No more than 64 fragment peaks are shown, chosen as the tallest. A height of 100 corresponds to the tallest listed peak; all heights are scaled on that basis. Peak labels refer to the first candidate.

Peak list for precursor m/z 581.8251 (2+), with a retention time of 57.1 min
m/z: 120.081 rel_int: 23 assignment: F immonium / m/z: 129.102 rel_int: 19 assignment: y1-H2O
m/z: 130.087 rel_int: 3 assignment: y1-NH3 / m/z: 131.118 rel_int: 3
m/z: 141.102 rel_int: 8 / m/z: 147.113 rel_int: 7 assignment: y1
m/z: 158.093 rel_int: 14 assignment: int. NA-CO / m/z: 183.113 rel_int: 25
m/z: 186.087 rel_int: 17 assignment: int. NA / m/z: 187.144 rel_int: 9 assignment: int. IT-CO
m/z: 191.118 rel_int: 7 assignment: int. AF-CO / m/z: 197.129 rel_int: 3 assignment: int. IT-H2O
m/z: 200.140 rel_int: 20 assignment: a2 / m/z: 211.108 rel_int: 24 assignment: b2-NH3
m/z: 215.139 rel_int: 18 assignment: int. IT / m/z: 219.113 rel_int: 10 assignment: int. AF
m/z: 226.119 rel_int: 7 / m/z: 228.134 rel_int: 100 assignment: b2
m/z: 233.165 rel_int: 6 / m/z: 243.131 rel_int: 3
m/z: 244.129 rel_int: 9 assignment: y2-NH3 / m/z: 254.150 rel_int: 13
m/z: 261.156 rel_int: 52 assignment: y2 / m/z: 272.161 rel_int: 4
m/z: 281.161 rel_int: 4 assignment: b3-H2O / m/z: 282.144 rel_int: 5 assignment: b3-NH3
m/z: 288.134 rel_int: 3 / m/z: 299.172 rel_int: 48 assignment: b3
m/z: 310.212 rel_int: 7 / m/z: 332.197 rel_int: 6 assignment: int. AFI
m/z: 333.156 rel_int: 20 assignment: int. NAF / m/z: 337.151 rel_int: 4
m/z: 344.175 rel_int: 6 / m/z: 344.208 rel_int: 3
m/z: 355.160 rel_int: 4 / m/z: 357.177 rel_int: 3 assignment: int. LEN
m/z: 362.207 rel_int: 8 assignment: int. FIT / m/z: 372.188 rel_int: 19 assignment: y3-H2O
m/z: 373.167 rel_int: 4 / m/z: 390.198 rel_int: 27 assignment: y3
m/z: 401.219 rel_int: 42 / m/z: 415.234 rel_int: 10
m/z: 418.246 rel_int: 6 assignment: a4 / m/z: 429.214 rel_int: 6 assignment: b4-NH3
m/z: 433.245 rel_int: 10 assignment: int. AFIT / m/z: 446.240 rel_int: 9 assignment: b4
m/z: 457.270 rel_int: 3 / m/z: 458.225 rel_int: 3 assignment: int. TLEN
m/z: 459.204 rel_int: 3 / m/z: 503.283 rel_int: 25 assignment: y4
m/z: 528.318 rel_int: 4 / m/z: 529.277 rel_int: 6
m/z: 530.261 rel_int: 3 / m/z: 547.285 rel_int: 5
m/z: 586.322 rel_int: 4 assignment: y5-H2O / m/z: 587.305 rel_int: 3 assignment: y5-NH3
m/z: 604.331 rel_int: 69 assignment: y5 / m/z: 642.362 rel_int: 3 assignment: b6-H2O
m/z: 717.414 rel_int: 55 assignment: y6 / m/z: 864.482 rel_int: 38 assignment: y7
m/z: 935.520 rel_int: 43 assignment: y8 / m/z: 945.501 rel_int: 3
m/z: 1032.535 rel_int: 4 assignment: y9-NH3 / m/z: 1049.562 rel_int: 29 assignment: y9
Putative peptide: INAFITLENK - secure
Modified residues: none; Theoretical neutral mass: 1161.6394 Da; Protein match: Merozoite surface protein MSA180 (PF3D7_1014100, Q8IJQ4); Position in protein: 1420-1429; Precursor neutral mass: 1161.636 Da; Peptide ends: one end was not made by the enzyme

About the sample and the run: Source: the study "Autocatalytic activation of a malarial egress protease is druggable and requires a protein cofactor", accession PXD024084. Derived from Plasmodium falciparum 3D7. Sample conditions: material: schizonts (in human erythrocytes); extract: anti-HA immunoprecipitate, SDS-PAGE gel band; fraction: gel band I. Proteins were subjected to digestion with trypsin. Note that the data were acquired on Orbitrap Fusion Lumos with HCD fragmentation.